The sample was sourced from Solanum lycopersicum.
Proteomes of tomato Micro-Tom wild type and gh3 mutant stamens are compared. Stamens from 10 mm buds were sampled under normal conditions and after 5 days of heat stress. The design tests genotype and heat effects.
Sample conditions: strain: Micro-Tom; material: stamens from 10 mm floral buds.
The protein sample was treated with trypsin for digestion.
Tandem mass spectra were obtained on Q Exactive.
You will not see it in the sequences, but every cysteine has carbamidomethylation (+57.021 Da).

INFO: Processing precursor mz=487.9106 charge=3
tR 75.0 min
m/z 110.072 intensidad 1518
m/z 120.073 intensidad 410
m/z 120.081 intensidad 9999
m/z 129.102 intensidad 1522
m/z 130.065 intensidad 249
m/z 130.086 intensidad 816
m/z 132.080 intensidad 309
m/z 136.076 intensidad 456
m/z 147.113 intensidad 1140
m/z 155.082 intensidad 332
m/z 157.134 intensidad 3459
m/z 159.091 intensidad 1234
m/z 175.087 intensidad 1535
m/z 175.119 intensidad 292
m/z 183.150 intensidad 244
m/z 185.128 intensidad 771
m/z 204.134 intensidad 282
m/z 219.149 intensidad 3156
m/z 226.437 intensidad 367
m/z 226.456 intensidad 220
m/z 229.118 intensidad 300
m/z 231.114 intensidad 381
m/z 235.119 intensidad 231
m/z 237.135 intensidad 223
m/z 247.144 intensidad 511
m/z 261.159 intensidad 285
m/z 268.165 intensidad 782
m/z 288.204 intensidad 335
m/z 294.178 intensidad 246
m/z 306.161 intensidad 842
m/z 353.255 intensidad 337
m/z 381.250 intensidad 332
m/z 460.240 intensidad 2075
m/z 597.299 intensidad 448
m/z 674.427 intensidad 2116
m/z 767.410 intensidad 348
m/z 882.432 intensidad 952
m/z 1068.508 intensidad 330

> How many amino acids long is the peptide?
Its length is 12 residues.

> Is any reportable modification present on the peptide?
Negative.

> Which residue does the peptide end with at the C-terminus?
Lysine (K)

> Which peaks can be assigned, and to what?
y1 +K 147.113, y4 +PSE 460.240, y5 +H 597.299, y7 +AV 767.410, y8 +D 882.432, y9 +W 1068.508, b2 +FV 247.144, y1-H2O 129.102, y1-NH3 130.086, a2 219.149, internal-HP 235.119, internal-VH 237.135, imm(H) 110.072, imm(F) 120.081, imm(W) 159.091

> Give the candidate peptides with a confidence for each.
1. FVFWDAVHPSEK | 0.99

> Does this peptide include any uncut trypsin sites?
None.

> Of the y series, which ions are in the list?
y1, y4, y5, y7, y8 and y9.

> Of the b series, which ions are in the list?
b2.